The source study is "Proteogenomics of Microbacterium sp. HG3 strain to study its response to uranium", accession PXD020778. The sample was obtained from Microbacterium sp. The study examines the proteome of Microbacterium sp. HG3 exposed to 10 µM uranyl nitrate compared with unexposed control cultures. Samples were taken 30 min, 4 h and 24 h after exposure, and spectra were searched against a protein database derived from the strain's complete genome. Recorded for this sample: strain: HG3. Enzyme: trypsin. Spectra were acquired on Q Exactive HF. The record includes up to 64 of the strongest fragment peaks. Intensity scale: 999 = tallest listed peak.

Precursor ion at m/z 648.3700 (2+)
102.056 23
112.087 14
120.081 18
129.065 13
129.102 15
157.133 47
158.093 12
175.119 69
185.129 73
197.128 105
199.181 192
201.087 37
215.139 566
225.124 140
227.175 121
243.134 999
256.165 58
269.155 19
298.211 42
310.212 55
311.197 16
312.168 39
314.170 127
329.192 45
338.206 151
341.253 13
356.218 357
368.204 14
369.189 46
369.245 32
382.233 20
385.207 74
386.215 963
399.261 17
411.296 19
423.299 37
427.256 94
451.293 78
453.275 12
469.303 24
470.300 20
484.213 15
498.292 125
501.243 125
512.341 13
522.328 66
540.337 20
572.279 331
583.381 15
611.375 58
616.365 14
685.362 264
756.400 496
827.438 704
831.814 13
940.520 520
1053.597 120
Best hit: ELIIAAIADGPGR
Confidence in the match: 99%
Modifications: none; Precursor mass error: +0.7 ppm; Intensity explained: 89%; Backbone bonds with an ion: 10 of 12; Stretches of unproven order: E1-L2, P11-G12
What each peak is: a(1) = 102.06, imm R-NH3 = 112.09, internal IA-CO = 157.13, y(1)-NH3 = 158.09, y(1) = 175.12, internal IA = 185.13, internal LI-CO = 199.18, a(2) = 215.14, b(2)-H2O = 225.12, internal LI = 227.18, b(2) = 243.13, internal IAA = 256.17, internal IIA = 298.21, y(3)-NH3 = 312.17, y(3) = 329.19, b(3)-H2O = 338.21, b(3) = 356.22, y(4)-H2O = 368.20, y(4)-NH3 = 369.19, y(4) = 386.22, internal LIIA = 411.30, b(4)-H2O = 451.29, b(4) = 469.30, y(5)-NH3 = 484.21, y(5) = 501.24, a(5) = 512.34, b(5)-H2O = 522.33, b(5) = 540.34, y(6) = 572.28, a(6) = 583.38, b(6) = 611.38, y(7) = 685.36, y(8) = 756.40, y(9) = 827.44, y(10) = 940.52, y(11) = 1053.60